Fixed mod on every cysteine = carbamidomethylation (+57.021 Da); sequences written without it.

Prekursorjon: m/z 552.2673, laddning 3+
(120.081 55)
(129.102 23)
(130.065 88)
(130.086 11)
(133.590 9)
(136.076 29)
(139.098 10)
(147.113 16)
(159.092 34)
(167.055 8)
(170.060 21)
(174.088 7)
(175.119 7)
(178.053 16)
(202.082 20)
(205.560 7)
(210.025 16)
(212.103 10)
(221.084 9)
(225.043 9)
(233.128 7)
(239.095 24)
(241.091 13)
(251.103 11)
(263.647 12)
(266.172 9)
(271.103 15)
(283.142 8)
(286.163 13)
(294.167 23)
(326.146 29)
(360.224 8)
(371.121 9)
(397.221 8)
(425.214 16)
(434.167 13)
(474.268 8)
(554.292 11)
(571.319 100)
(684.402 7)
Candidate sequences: {"NSSYFADWLPNNVK": "probable"}
Modifications: none | Chemical formula: C76H107N19O23 | Theoretical neutral mass: 1653.7787 Da | Matched intensity: 60% | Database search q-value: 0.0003 | Species: Homo sapiens | Observed mass: 1653.780 Da
Ions assigned: 120.081: immonium F | 129.102: y1-H2O | 130.086: y1-NH3 | 136.076: immonium Y | 147.113: y1 | 159.092: immonium W | 174.088: a2 | 202.082: b2 | 212.103: int. PN | 251.103: int. SY | 271.103: b3-H2O | 286.163: y5++ | 326.146: int. PNN | 360.224: y3 | 397.221: int. WLP | 425.214: int. PNNV | 434.167: b4-H2O | 474.268: y4 | 554.292: y5-NH3 | 571.319: y5 | 684.402: y6

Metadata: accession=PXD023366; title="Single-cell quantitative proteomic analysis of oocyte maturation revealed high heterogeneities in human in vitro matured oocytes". The specimen is from Homo sapiens. The sample: material: oocyte (single cell); time: metaphase II; treatment: in vitro maturation. Proteins were digested with trypsin. Spectra were recorded on Q Exactive HF using HCD fragmentation.